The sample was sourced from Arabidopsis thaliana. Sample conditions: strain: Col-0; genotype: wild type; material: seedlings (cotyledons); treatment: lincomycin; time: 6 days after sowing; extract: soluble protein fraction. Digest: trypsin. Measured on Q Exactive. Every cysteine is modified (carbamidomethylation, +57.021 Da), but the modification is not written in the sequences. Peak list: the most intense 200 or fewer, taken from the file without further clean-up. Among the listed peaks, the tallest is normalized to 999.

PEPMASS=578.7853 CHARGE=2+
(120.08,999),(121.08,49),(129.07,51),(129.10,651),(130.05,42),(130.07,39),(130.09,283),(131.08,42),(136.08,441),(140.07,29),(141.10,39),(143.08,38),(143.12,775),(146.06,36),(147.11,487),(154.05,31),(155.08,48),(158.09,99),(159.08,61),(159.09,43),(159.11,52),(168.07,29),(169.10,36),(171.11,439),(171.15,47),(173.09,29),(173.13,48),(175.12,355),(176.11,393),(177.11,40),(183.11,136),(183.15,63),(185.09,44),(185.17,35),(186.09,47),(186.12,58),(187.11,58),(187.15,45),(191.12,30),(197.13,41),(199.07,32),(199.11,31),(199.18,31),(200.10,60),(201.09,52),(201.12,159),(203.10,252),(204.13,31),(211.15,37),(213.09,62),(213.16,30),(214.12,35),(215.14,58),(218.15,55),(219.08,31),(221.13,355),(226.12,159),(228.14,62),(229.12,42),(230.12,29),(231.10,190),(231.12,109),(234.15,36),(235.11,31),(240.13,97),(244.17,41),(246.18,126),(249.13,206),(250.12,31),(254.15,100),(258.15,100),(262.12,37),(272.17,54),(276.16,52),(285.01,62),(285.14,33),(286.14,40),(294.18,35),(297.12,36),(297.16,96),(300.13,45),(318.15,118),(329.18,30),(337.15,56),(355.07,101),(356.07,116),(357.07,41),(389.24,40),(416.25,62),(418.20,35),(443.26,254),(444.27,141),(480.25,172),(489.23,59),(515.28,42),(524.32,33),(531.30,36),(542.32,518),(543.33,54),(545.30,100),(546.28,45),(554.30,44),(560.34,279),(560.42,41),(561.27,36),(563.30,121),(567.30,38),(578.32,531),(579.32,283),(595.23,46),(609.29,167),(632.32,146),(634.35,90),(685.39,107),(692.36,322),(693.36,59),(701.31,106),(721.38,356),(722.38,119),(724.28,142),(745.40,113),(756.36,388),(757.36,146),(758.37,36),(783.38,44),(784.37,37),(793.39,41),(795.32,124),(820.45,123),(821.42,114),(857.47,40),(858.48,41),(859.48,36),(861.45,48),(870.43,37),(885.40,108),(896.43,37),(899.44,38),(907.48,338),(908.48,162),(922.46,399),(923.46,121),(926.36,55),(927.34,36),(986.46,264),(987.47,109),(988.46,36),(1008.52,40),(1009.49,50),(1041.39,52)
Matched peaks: imm F (120.08) | imm F isotope (121.08) | y1-H2O (129.10) | y1-NH3 (130.09) | a2 (143.12) | y1 (147.11) | b2 (171.11) | a3 (244.17) | y2 (246.18) | b3-H2O (254.15) | b3 (272.17) | y4-CH4SO (416.25) | y4 (480.25) | y5-CH4SO (545.30) | y5 (609.29) | y6-CH4SO (692.36) | y6 (756.36) | y6 isotope (757.36) | y6 2nd isotope (758.37) | y7 (885.40) | y8-CH4SO (922.46) | y8-CH4SO isotope (923.46) | y8 (986.46) | y8 isotope (987.47)
First choice: AVTEFESM(ox)VK
Confidence: 0.99
Calculated monoisotopic mass: 1155.5482 Da | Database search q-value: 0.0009 | Observed mass: 1155.556 Da